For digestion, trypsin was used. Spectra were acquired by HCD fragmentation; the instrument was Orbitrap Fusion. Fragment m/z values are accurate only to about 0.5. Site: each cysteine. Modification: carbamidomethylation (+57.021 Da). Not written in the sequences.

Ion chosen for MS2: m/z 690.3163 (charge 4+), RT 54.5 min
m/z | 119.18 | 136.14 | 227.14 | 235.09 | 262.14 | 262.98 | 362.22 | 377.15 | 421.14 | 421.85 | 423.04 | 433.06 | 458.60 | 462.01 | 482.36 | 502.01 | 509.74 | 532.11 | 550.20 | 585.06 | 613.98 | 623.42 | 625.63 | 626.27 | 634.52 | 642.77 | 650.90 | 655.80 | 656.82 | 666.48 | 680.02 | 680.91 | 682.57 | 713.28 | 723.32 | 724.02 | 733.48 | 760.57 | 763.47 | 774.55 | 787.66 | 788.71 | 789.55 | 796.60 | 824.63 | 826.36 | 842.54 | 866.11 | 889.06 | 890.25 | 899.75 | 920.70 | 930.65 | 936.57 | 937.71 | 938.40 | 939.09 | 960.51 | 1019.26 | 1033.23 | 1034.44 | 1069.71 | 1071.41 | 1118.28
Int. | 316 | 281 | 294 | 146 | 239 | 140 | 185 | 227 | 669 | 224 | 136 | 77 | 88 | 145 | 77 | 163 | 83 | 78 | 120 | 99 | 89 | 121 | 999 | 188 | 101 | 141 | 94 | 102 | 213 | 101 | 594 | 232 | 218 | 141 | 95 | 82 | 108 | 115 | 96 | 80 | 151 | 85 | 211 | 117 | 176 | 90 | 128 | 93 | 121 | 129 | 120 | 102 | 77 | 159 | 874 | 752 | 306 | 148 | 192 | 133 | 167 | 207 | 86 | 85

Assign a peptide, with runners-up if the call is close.
TCDFVVYPEAGHAFHADYRPSYR [0.99]

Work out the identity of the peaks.
625.63 = y16+++ | 937.71 = y16++ | 938.40 = y7-H2O | 421.14 = y6++ | 680.02 = y17+++ or b12-H2O++ | 136.14 = imm. Y | 262.14 = b2 | 377.15 = b3 | 1019.26 = y17++ | 824.63 = y14++ | 623.42 = b5 | 889.06 = y15++ | 550.20 = y14+++ | 760.57 = y12++ | 1118.28 = y19++

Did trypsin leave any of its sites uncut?
Zero.